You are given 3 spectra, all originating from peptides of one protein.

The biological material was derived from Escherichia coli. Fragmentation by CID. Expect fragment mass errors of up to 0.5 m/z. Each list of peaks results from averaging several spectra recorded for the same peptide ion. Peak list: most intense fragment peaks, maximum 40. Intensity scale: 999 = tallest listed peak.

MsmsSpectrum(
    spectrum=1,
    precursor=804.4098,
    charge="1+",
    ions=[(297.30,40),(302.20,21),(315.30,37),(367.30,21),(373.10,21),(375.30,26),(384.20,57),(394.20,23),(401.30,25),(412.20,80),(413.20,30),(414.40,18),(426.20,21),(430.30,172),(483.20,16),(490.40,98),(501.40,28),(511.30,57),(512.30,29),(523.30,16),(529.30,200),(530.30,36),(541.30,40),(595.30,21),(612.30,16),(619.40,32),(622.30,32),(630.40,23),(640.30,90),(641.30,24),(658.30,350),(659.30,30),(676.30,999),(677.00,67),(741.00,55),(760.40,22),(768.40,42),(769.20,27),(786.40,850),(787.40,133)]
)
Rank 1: KGEDVEK
Confidence: 99%
Fragment ions:
b4-H2O: 412.20
b4-H2O isotope: 413.20
b4: 430.30
y4: 490.40
b5: 529.30
b5 isotope: 530.30
b6-H2O: 640.30
b6-H2O isotope: 641.30
b6: 658.30
b6 isotope: 659.30
y6: 676.30
p-H2O: 786.40

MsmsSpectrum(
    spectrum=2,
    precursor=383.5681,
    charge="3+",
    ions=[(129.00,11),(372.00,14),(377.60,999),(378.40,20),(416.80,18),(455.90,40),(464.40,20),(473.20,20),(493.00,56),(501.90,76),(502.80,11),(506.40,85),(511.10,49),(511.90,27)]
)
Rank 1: HTARPGIVIGK
Confidence: 99%
Fragment ions:
p-H2O 3+: 377.60
y9 2+: 455.90
b10-H2O 2+: 493.00
b10 2+: 501.90
y10 2+: 506.40

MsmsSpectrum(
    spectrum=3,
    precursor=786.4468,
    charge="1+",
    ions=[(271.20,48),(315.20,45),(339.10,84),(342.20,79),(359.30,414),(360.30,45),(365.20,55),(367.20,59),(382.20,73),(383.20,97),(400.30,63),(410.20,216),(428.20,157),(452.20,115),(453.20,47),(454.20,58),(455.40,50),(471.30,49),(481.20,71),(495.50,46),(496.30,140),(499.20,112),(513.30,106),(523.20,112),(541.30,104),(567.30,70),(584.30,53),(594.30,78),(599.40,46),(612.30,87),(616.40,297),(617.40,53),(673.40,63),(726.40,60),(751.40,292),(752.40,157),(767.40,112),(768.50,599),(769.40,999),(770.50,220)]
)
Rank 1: LGGAEIAR
Confidence: 99%
Fragment ions:
y3: 359.30
y3 isotope: 360.30
b5-H2O: 410.20
b5: 428.20
a6: 513.30
b6 or y5-H2O: 541.30
b7-H2O: 594.30
b7: 612.30
y6: 616.40
y6 isotope: 617.40
y7: 673.40
p-H2O: 768.50
p-NH3: 769.40

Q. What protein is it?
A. Small ribosomal subunit protein uS3 (rpsC, P0A7V3).

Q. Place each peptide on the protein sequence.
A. HTARPGIVIGK (69-79), KGEDVEK (80-86), LGGAEIAR (157-164).

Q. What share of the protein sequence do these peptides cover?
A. 26 of 233 residues; coverage 11%.